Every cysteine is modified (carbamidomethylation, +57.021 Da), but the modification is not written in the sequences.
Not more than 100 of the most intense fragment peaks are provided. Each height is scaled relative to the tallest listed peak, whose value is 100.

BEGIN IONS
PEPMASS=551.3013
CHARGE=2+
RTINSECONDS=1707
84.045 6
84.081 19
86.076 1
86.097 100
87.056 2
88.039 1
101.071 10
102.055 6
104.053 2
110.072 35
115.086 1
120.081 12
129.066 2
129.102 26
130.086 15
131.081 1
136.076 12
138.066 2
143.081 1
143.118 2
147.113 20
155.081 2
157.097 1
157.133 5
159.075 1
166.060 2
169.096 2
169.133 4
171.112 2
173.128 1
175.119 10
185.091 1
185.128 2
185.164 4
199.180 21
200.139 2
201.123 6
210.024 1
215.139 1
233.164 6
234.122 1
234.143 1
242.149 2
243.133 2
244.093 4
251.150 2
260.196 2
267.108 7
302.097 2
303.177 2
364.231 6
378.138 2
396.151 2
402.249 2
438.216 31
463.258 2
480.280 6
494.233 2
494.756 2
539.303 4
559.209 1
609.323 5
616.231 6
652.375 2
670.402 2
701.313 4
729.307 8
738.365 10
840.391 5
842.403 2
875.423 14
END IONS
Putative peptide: IIHEEYGIK
Confidence: 99%
Molecular formula: C51H80N12O15
Calculated monoisotopic mass: 1100.5866 Da
Precursor mass error: +1.3 ppm
Matched intensity: 72%
Bonds covered: 7 of 8
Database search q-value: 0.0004
From protein: Glyceraldehyde-3-phosphate dehydrogenase (PANT1444_LOCUS2241, A0A7S0E1T7)
Precursor neutral mass: 1100.588 Da
Stretches of unproven order: Y6-G7
Annotated peaks: 147.113 [y1], 260.196 [y2], 480.280 [y4], 609.323 [y5], 738.365 [y6], 875.423 [y7], 438.216 [y7²⁺], 494.756 [y8²⁺], 364.231 [b3], 842.403 [b7], 129.102 [y1-H2O], 130.086 [y1-NH3], 463.258 [y4-NH3], 199.180 [a2], 143.118 [internal GI-CO], 171.112 [internal GI], 251.150 [internal IH], 267.108 [internal HE], 378.138 [internal HEE-H2O], 396.151 [internal HEE], 559.209 [internal HEEY], 84.045 [immonium E-H2O], 84.081 [immonium K-NH3], 86.097 [immonium L/I], 102.055 [immonium E], 110.072 [immonium H], 136.076 [immonium Y]

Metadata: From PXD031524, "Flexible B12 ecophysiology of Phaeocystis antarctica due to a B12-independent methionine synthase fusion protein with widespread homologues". The specimen is from Phaeocystis antarctica. Peptides were generated by digestion with trypsin. The instrument used was Q Exactive.